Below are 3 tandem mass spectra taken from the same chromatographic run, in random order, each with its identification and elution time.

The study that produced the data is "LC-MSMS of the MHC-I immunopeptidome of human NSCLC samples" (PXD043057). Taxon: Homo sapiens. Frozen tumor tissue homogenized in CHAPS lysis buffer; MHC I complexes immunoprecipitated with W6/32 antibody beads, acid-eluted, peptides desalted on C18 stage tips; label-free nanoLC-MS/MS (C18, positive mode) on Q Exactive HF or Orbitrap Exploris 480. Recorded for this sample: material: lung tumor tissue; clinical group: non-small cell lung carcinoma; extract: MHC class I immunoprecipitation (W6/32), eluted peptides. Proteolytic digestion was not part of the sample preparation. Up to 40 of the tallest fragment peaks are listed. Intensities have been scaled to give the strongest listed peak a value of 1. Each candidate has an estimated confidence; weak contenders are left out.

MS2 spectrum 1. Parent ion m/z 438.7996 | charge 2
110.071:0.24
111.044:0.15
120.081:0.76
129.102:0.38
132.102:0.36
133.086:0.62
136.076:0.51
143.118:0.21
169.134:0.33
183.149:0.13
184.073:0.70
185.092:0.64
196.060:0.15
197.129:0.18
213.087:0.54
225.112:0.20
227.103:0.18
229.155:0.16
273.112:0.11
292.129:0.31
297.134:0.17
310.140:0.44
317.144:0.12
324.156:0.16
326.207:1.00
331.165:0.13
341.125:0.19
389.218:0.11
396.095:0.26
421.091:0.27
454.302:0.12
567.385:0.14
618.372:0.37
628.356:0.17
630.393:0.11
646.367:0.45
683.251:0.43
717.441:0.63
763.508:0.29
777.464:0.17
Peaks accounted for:
y1 +L	132.102
y2 +P	229.155
y3 +P	326.207
y4 +K	454.302
y5 +I	567.385
y7 +PV	763.508
a2	183.149
Rank 1: LPVIKPPL
Confidence in the match: very strong
RT (min): 57.8

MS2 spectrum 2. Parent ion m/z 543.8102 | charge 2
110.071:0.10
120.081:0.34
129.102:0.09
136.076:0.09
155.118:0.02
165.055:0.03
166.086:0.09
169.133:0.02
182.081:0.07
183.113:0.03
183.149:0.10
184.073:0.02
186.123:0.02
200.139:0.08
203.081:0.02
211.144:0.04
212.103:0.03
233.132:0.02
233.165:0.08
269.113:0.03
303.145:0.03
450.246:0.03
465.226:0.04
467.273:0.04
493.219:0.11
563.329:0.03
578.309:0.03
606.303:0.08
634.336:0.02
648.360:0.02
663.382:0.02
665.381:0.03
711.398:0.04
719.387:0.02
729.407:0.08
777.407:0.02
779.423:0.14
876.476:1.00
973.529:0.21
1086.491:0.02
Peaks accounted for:
y1 +F	166.086
y5	665.381
y6 +N	779.423
y7 +P	876.476
y8 +P	973.529
b2 +LP	211.144
y5-NH3	648.360
a2	183.149
PN internal	212.103
PNVR internal	467.273
PNVRIM internal	711.398
immonium F	120.081
Rank 1: LPPNVRIMF
Confidence in the match: very strong
RT (min): 66.5

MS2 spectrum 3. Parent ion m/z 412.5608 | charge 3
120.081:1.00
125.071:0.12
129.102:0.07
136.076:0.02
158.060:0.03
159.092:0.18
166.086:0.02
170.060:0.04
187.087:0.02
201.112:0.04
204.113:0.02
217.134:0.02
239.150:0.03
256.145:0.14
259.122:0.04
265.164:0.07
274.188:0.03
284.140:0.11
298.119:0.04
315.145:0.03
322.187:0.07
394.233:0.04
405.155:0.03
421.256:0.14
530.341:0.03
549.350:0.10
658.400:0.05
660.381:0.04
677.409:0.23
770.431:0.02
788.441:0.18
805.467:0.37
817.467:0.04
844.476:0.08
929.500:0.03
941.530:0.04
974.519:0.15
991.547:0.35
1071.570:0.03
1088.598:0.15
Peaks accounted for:
y1 +F	166.086
y2 +R	322.187
y3 +V	421.256
y4 +K	549.350
y5 +Q	677.409
y6 +Q	805.467
y7 +W	991.547
y8 +P	1088.598
y5-NH3	660.381
y6-NH3	788.441
y7-NH3	974.519
y8-NH3	1071.570
a2	217.134
PW-CO internal	256.145
PW internal	284.140
WQ internal	315.145
immonium F	120.081
immonium W	159.092
Rank 1: FPWQQKVRF
Confidence in the match: very strong
RT (min): 58.9